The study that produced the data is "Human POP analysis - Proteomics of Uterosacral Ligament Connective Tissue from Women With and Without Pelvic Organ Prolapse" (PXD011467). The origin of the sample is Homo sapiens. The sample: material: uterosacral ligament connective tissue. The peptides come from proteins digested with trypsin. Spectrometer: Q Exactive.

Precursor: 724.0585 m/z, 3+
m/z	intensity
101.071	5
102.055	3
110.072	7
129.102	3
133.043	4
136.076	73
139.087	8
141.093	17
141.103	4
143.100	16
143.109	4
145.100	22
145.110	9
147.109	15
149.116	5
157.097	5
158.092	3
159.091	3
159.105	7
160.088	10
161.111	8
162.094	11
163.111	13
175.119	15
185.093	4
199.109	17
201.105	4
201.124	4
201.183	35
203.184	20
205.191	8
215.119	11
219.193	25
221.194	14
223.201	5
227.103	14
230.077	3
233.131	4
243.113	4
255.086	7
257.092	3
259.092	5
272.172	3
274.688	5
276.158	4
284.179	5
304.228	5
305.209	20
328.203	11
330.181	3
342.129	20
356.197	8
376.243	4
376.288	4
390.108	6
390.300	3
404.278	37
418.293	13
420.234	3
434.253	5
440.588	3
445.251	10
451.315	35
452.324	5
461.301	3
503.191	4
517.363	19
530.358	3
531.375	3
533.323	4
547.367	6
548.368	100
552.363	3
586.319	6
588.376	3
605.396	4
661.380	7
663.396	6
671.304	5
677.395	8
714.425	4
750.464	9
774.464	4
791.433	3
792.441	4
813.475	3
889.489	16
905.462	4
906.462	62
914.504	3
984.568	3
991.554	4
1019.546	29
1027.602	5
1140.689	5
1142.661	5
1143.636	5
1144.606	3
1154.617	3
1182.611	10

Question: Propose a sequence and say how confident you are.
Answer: (itraq8)-VLC(cam)GGDIYVPEDPK(itraq8) 0.99

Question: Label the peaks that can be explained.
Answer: immonium E = 102.055, immonium C(cam) = 133.043, immonium Y = 136.076, int PE-CO = 199.109, int PE = 227.103, int GGD = 230.077, y2++ = 274.688, whole tag = 305.209, int PED = 342.129, a1 = 376.288, int C(cam)GGD = 390.108, b1 = 404.278, y5++ = 445.251, y1 = 451.315, b2 = 517.363, y2-H2O = 530.358, y2 = 548.368, y3 = 663.396, b3 = 677.395, b5 = 791.433, y4 = 792.441, y5 = 889.489, b6 = 906.462, a7 = 991.554, b7 = 1019.546, a8 = 1154.617, b8 = 1182.611

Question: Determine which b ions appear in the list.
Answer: b1, b2, b3, b5, b6, b7 and b8.

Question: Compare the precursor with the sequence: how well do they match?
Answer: The calculated m/z comes out at 724.0606, for an error of -3.0 ppm.